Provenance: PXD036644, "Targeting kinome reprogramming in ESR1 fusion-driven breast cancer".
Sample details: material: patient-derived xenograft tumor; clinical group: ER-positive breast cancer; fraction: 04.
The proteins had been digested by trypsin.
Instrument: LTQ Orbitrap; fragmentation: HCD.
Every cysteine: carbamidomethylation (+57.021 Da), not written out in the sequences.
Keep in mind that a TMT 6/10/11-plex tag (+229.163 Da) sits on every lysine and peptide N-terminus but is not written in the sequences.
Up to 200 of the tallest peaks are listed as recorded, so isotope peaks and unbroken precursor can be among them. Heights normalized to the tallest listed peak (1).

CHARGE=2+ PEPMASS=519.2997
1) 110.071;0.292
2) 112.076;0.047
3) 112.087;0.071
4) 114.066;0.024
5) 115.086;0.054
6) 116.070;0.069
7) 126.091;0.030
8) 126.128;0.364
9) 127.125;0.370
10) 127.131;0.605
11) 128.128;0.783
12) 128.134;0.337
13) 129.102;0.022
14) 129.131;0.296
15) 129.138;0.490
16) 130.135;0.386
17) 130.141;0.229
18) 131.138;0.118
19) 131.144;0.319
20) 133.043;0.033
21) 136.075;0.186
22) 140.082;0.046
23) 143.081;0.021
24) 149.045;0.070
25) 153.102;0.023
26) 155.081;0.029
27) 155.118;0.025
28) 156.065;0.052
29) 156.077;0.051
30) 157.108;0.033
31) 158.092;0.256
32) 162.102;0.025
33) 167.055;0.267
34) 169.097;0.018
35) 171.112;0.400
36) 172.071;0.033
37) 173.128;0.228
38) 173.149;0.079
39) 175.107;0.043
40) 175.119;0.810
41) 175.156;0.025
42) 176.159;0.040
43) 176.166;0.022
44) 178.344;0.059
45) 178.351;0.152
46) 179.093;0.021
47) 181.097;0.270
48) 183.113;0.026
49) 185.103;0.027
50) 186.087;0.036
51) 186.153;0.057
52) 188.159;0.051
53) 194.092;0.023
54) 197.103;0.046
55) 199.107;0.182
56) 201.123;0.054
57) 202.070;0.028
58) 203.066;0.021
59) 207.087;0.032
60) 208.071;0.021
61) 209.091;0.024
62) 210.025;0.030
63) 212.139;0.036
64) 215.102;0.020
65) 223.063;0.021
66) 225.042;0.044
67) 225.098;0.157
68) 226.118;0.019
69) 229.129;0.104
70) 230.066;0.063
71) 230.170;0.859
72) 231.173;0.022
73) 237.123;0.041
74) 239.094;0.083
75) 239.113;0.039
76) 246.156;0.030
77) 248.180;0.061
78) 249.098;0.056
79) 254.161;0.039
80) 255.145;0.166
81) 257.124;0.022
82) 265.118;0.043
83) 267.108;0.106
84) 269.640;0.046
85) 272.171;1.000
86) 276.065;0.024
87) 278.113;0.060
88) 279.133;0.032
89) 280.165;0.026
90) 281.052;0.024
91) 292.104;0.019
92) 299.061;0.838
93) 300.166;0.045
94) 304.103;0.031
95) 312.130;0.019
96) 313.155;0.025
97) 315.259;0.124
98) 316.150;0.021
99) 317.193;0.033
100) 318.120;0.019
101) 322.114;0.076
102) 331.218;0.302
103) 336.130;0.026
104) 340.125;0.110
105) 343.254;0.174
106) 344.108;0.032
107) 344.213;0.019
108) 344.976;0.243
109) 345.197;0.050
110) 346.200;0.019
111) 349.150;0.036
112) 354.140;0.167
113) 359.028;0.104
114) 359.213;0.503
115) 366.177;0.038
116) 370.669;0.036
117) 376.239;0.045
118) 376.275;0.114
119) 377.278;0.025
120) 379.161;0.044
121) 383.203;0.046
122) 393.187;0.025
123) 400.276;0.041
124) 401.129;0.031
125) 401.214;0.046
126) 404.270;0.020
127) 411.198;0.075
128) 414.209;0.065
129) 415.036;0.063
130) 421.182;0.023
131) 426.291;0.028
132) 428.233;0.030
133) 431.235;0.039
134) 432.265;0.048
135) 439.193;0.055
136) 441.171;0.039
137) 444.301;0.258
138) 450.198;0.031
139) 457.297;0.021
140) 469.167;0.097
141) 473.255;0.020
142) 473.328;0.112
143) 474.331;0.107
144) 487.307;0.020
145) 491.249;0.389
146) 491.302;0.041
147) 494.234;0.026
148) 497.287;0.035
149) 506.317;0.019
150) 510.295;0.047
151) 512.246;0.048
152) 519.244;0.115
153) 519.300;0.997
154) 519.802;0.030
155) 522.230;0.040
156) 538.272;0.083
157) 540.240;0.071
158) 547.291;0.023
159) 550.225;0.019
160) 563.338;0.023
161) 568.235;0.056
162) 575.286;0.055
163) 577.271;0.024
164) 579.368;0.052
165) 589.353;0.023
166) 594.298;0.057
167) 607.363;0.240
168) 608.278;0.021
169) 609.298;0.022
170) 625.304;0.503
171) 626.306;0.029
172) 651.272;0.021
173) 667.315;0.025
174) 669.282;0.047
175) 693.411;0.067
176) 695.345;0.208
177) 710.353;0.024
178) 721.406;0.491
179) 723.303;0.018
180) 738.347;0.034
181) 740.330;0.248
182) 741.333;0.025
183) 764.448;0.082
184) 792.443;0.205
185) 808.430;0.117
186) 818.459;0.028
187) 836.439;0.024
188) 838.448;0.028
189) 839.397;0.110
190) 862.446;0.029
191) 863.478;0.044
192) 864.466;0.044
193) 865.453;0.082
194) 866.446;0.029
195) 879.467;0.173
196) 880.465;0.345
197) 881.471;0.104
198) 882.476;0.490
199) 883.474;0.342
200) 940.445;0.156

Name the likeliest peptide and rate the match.
LTYNAAR
Probability: 0.99
Competing matches: -

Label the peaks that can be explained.
112.09 imm(R-NH3), 126.13 reporter ion, 127.13 reporter ion, 127.13 reporter ion, 128.13 reporter ion, 128.13 reporter ion, 129.13 reporter ion, 129.14 reporter ion, 130.14 reporter ion, 130.14 reporter ion, 131.14 reporter ion, 131.14 reporter ion, 136.08 imm(Y), 157.11 y1-H2O, 158.09 y1-NH3, 175.12 y1, 229.13 y2-NH3, 230.17 intact tag, 231.17 intact tag isotope, 246.16 y2, 257.12 int(NAA), 300.17 y3-NH3, 315.26 a1, 317.19 y3, 343.25 b1, 349.15 int(YNA), 379.16 int(TYN), 414.21 y4-NH3, 426.29 b2-H2O, 431.24 y4, 444.30 b2, 450.20 int(TYNA), 510.30 parent-H2O++, 519.30 parent++, 519.80 parent++ isotope, 577.27 y5-NH3, 579.37 a3, 589.35 b3-H2O, 594.30 y5, 607.36 b3, 693.41 a4, 695.35 y6, 721.41 b4, 764.45 a5, 792.44 b5, 863.48 b6